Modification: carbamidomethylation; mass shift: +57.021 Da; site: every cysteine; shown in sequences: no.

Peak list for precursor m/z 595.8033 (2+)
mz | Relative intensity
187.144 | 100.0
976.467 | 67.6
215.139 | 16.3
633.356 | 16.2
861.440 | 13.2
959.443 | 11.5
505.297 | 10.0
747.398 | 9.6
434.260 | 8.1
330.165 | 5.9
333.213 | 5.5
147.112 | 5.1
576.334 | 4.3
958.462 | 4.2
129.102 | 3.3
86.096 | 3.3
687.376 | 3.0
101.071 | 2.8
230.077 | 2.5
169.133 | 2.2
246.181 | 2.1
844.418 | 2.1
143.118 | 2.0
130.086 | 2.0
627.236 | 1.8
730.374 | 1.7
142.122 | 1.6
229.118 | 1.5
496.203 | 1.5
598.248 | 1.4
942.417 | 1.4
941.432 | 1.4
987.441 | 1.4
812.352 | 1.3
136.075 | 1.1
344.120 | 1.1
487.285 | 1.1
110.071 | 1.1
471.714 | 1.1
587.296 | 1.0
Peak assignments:
147.112: y1 +K
246.181: y2 +V
333.213: y3 +S
434.260: y4 +T
505.297: y5 +A
576.334: y6 +A
633.356: y7 +G
747.398: y8 +N
861.440: y9 +N
976.467: y10 +D
215.139: b2 +TI
330.165: b3 +D
129.102: y1-H2O
130.086: y1-NH3
487.285: y5-H2O
730.374: y8-NH3
844.418: y9-NH3
958.462: y10-H2O
959.443: y10-NH3
598.248: b6-NH3
187.144: a2
587.296: p-NH3 2+
229.118: int(ID)
230.077: int(DN)
344.120: int(DNN)
86.096: immonium L/I
Sequence: TIDNNGAATSVK, probability 0.99
Modified residues: none
Calculated monoisotopic mass: 1189.5939 Da
Intensity explained: 93%
Cleavages seen: 10 of 11
Stretches of unproven order: T1-I2

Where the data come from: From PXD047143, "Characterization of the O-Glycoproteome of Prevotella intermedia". This sample is of Prevotella intermedia ATCC 25611 = DSM 20706 origin. Sample details: strain: ATCC 25611. Digested with trypsin. The mass spectrometer was Orbitrap Fusion Lumos.